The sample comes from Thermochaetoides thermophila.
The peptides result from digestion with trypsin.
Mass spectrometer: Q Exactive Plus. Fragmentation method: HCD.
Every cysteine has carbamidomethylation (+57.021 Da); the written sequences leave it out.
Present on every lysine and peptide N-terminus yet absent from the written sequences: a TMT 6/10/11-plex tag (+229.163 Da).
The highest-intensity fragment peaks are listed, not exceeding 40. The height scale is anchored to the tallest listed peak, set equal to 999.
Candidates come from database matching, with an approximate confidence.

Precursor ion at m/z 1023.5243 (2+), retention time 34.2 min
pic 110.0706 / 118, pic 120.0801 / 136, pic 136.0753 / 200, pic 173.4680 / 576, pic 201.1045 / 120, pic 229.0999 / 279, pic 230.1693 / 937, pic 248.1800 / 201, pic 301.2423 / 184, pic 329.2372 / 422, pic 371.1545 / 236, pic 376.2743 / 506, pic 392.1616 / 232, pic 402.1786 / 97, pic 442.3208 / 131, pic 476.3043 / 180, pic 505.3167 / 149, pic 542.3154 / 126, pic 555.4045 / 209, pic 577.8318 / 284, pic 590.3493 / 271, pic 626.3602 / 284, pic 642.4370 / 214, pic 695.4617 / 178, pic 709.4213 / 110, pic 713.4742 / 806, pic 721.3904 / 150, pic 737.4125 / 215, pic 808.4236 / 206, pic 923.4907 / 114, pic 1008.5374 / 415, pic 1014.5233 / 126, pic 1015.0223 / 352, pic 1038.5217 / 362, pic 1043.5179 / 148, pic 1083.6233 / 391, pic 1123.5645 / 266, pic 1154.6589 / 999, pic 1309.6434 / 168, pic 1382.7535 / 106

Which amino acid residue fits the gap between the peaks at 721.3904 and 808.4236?
Subtraction gives 87.0332, which matches the residue mass of serine (S) (87.0320).

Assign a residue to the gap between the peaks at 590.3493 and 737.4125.
The peaks are 147.0632 apart, matching phenylalanine (F) with residue mass 147.0684.

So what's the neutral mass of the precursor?
Take the m/z, subtract 1.00728, multiply what remains by 2, and you get 2045.034 Da.

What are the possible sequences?
VFNFWDSLSSEEK, 0.90

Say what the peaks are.
120.0801  immonium F
230.1693  whole tag
301.2423  a1
329.2372  b1
376.2743  y1
476.3043  b2
505.3167  y2
590.3493  b3
709.4213  a4
721.3904  y4
737.4125  b4
808.4236  y5
923.4907  b5
1008.5374  y7
1014.5233  prec-H2O²⁺
1015.0223  prec-NH3²⁺
1038.5217  b6
1123.5645  y8
1309.6434  y9